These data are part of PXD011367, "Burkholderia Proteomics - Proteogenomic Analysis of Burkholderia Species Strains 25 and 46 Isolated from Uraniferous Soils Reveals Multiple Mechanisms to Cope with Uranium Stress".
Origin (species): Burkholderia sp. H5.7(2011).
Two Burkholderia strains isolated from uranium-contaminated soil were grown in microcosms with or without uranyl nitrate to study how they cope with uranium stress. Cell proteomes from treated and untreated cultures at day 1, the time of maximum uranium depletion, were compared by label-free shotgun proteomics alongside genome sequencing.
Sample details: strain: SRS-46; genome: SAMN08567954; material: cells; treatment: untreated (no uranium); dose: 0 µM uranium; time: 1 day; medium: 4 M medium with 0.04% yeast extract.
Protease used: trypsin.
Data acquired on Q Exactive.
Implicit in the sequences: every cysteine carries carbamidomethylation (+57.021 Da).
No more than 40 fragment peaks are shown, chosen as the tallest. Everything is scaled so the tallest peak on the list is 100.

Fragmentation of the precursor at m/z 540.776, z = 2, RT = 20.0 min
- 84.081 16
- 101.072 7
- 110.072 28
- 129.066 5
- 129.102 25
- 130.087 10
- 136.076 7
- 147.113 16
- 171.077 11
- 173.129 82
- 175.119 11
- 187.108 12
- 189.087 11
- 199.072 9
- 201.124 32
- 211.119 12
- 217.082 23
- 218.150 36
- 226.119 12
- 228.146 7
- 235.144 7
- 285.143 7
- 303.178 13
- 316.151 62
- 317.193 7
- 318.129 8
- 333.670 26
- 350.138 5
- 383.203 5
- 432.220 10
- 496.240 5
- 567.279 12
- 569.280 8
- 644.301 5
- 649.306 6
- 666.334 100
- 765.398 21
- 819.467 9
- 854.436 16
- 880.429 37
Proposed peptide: TVDVPHEQR
P(correct): 99%
PTMs: none | Elemental formula: C45H73N15O16 | Calculated mass: 1079.5360 Da | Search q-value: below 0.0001 | Neutral mass: 1079.537 Da | Residues the ladder does not order: T1-V2
Ion assignments: {"Imm-Q": 101.072, "Imm-H": 110.072, "a2": 173.129, "y1": 175.119, "b2": 201.124, "y4^2": 285.143, "y2": 303.178, "b3": 316.151, "y5^2": 333.670, "y6^2": 383.203, "y3": 432.220, "y4": 569.280, "y5-17": 649.306, "y5": 666.334, "y6": 765.398, "y7": 880.429}